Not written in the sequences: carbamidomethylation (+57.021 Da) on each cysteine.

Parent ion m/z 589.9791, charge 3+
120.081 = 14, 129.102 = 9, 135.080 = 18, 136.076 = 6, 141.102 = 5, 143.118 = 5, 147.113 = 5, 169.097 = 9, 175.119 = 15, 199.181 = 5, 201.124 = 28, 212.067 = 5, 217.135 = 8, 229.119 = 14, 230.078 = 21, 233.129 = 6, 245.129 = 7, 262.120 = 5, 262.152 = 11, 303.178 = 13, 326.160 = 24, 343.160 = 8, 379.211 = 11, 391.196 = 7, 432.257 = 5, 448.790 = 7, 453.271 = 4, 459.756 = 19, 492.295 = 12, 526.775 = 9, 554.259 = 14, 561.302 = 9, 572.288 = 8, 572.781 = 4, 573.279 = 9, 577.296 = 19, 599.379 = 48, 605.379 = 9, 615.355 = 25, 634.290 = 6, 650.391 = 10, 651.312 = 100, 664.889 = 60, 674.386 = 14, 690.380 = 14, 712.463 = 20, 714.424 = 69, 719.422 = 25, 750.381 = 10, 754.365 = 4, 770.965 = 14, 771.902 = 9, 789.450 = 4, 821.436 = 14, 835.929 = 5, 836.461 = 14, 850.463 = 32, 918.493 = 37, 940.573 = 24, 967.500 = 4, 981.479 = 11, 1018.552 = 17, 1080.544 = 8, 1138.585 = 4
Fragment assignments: 136.076 -> immonium Y, 143.118 -> a2, 175.119 -> y1, 262.152 -> y2, 326.160 -> y5++, 379.211 -> b4, 391.196 -> y3, 492.295 -> b5, 554.259 -> y4, 573.279 -> y10-H2O++, 605.379 -> b6, 634.290 -> y5-NH3, 651.312 -> y5, 719.422 -> b7, 750.381 -> y6, 850.463 -> b8, 1018.552 -> b10
Peptide matches:
- AVAHIINMPAVPYESR 99%
Modified residues: none
Chemical formula: C79H126N22O22S
Precursor error: +1.0 ppm
Intensity explained: 32%
Backbone bonds with an ion: 11 of 15
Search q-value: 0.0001
Protein match: Alpha-1,4-glucan:maltose-1-phosphate maltosyltransferase (glgE, P9WQ17)
Precursor neutral mass: 1766.915 Da
Order not fixed by the main ion series: A1-H4, P9-A10

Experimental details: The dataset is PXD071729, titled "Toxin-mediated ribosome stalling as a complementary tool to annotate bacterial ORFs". Organism of origin: Mycobacterium tuberculosis H37Rv. Digestion was done with trypsin. The experiment used Orbitrap Eclipse as its mass spectrometer.